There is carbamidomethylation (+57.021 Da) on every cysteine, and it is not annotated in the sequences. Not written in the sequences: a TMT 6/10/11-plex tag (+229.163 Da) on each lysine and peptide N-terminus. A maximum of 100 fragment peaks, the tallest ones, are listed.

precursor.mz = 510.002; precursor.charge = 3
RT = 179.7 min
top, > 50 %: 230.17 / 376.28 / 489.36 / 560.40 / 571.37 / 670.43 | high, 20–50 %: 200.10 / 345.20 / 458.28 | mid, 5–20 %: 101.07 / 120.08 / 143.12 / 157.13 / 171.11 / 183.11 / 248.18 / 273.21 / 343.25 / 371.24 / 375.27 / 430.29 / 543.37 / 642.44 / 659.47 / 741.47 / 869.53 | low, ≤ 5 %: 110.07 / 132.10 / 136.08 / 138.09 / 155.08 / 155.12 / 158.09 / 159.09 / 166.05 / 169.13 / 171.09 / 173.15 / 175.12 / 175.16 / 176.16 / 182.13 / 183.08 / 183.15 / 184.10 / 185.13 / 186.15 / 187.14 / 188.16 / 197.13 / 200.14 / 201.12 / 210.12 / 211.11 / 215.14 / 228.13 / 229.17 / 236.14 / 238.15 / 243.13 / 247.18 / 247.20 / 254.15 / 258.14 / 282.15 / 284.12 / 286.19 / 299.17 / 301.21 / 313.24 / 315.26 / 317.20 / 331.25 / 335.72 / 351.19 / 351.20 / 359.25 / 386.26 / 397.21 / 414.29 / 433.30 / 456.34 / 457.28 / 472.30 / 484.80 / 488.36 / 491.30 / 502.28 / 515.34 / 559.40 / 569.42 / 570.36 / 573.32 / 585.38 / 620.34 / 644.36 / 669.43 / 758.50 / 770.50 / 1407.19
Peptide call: DLLVAQVAIK - secure
Chemical formula: C65[13C]8H128N14[15N]2O18; Backbone bonds with an ion: 9 of 9; Organism: Emiliania huxleyi; Measured neutral mass: 1526.984 Da
Identified fragments: 101.07: Q immonium | 143.12: int(VA-CO) | 157.13: int(AI-CO) | 171.11: int(VA) | 185.13: int(AI) | 200.10: int(AQ) | 200.14: int(QV-CO) | 228.13: int(QV) | 230.17: cleaved tag | 299.17: int(VAQ) | 317.20: a1 | 345.20: b1 | 359.25: y1-NH3 | 376.28: y1 | 430.29: a2 | 458.28: b2 | 489.36: y2 | 543.37: a3 | 560.40: y3 | 571.37: b3 | 642.44: y4-NH3 | 659.47: y4 | 670.43: b4 | 741.47: b5 | 770.50: y5-NH3 | 869.53: b6

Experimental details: Organism of origin: Emiliania huxleyi. Protease: trypsin. Peptides were fragmented with HCD and the spectra were recorded on Q Exactive HF.